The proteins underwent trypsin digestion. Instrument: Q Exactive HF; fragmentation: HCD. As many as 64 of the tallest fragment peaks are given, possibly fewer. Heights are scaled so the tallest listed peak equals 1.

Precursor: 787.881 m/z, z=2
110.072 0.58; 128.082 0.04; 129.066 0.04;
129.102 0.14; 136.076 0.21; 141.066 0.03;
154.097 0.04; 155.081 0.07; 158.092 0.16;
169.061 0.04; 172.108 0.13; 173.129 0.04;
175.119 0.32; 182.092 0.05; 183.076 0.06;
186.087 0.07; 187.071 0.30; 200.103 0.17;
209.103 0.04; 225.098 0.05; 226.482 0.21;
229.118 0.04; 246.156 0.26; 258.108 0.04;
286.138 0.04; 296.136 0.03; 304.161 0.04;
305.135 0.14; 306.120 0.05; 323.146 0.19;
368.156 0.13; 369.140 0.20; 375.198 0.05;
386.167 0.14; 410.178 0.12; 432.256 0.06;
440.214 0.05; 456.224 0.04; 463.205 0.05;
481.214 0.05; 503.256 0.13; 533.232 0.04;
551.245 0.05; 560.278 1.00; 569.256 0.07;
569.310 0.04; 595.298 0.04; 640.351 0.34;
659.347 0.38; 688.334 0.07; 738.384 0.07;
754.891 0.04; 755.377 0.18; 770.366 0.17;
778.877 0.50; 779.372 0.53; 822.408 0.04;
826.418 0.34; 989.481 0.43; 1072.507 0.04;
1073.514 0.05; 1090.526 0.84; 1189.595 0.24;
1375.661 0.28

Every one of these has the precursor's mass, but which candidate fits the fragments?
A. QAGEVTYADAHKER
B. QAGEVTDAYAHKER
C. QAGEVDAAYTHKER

A.

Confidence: 0.99
Annotated peaks: 175.119 -> y1 | 304.161 -> y2 | 432.256 -> y3 | 569.310 -> y4 | 640.351 -> y5 | 755.377 -> y6 | 826.418 -> y7 | 989.481 -> y8 | 1090.526 -> y9 | 1189.595 -> y10 | 595.298 -> y10^2 | 1375.661 -> y12 | 688.334 -> y12^2 | 200.103 -> b2 | 386.167 -> b4 | 158.092 -> y1-NH3 | 1072.507 -> y9-H2O | 182.092 -> b2-H2O | 183.076 -> b2-NH3 | 368.156 -> b4-H2O | 369.140 -> b4-NH3 | 569.256 -> b6-NH3 | 172.108 -> a2 | 778.877 -> parent-H2O^2 | 779.372 -> parent-NH3^2 | 129.066 -> AG internal | 169.061 -> GE-H2O internal | 187.071 -> GE internal | 209.103 -> AH internal | 229.118 -> EV internal | 258.108 -> AGE internal | 286.138 -> GEV internal | 110.072 -> imm H | 136.076 -> imm Y | 1073.514 -> y9-H2O+i